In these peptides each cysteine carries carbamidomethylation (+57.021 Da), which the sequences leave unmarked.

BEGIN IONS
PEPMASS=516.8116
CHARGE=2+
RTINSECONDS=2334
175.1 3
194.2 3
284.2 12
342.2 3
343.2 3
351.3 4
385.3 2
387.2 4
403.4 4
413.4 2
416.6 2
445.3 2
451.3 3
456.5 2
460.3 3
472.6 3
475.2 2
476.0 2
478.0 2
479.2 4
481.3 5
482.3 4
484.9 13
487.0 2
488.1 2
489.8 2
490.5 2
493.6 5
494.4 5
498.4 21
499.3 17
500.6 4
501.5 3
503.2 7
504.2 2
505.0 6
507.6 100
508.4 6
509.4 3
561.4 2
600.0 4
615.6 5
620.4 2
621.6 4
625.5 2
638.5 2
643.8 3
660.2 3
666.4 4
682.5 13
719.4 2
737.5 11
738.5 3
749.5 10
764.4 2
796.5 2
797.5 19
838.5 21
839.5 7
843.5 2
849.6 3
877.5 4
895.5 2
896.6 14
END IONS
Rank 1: K[+8.0142]VDGIVEVR[+10.0083] (confidence 99%)
Formula: C32[13C]12H79N7[15N]6O14; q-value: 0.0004; Neutral mass: 1031.609 Da
Annotation:
- 507.6: prec-H2O++
- 797.5: y7
- 896.6: y8
- 682.5: y6
- 284.2: y2
- 749.5: b7
- 351.3: b3
- 620.4: b6
- 625.5: y5
- 413.4: y3

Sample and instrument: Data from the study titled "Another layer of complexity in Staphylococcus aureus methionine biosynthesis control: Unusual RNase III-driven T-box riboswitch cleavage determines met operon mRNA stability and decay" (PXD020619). Species: Staphylococcus aureus subsp. aureus str. Newman. The sample was digested using trypsin. The peptide ions were fragmented by CID. Expect fragment mass errors of up to 0.5 m/z.